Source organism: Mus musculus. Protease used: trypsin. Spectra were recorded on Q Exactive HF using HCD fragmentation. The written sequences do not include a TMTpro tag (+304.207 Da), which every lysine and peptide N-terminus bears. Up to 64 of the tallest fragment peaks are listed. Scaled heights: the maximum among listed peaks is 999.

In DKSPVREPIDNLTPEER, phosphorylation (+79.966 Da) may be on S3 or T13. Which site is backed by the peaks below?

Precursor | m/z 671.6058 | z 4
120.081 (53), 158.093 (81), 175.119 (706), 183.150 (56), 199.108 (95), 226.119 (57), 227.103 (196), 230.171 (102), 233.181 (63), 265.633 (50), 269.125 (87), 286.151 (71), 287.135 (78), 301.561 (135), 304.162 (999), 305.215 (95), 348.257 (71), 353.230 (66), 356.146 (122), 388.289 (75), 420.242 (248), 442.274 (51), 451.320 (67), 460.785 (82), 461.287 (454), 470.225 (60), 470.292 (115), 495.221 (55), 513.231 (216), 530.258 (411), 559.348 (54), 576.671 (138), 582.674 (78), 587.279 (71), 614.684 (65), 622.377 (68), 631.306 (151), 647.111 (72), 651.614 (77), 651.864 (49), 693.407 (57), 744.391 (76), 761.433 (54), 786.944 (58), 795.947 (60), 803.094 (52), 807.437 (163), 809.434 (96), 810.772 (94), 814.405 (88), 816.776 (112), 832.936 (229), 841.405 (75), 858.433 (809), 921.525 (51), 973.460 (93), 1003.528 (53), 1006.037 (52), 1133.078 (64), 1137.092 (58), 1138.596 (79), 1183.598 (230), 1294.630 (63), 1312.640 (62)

Take y14++ at 832.936, y7 at 858.433 and y10 at 1183.598: this evidence fits S3 and not T13. The site is S3, and the peptide is written DKS[+79.9663]PVREPIDNLTPEER.

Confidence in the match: high, 99%
Ions assigned: 158.093 (y1-NH3), 175.119 (y1), 199.108 (internal TP), 227.103 (internal EP), 265.633 (y4++), 286.151 (y2-H2O), 287.135 (y2-NH3), 304.162 (y2), 305.215 (tag ion), 353.230 (internal PVR), 356.146 (internal PEE), 420.242 (b1), 461.287 (b3-H3PO4++), 513.231 (y4-NH3), 530.258 (y4), 559.348 (b5-H3PO4++), 631.306 (y5), 647.111 (p-H3PO4++++), 744.391 (y6), 832.936 (y14++), 841.405 (y7-NH3), 858.433 (y7), 921.525 (b11-H3PO4++), 973.460 (y8), 1183.598 (y10), 1294.630 (y11-H2O), 1312.640 (y11)